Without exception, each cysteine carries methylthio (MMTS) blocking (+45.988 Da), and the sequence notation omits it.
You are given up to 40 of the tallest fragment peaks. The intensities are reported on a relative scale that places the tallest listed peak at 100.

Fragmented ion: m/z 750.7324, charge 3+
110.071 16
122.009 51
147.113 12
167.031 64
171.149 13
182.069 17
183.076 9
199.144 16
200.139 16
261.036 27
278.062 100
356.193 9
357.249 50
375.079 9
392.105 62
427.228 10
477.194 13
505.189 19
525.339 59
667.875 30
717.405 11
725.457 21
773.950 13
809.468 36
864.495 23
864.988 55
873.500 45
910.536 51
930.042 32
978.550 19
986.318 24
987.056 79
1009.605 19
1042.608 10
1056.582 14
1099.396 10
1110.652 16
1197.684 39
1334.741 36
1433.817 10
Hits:
1. CQNIQALVHSTVGQSLPAPLK | 0.99
Formula: C97H164N28O29S2
Error: +4.1 ppm
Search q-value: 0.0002
Source protein: Glucokinase regulatory protein (Gckr, Q07071)
Location: 430-450
Protein's organism: Rattus norvegicus
Neutral mass: 2249.175 Da
Assignments:
m/z 110.071: imm H
m/z 122.009: a1
m/z 147.113: y1
m/z 261.036: b2-NH3
m/z 278.062: b2
m/z 356.193: internal QNI
m/z 357.249: y3
m/z 375.079: b3-NH3
m/z 392.105: b3
m/z 427.228: internal NIQA
m/z 477.194: a4
m/z 505.189: b4
m/z 525.339: y5
m/z 667.875: y13²⁺
m/z 717.405: y14²⁺
m/z 725.457: y7
m/z 773.950: y15²⁺
m/z 809.468: y16²⁺
m/z 864.495: y17-H2O²⁺
m/z 864.988: y17-NH3²⁺
m/z 873.500: y17²⁺
m/z 910.536: y9
m/z 930.042: y18²⁺
m/z 978.550: y19-NH3²⁺
m/z 987.056: y19²⁺
m/z 1009.605: y10
m/z 1110.652: y11
m/z 1197.684: y12
m/z 1334.741: y13
m/z 1433.817: y14

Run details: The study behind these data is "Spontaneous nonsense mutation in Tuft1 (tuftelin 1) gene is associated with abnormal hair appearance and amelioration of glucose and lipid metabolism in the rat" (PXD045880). The sample originates from Rattus norvegicus. Liver powder solubilised in 1% SDS, reduced with TCEP, alkylated with MMTS, SP4 cleanup, Lys-C/trypsin digestion, C18 desalting; 50 cm C18 nanoLC, 120 min gradient, Orbitrap Exploris 480 DDA with FAIMS (-40/-60 V). Sample conditions: strain: BXH6 recombinant inbred; material: liver; genotype: wild type. The digestion used trypsin. Mass spectrometer Orbitrap Exploris 480, fragmentation HCD.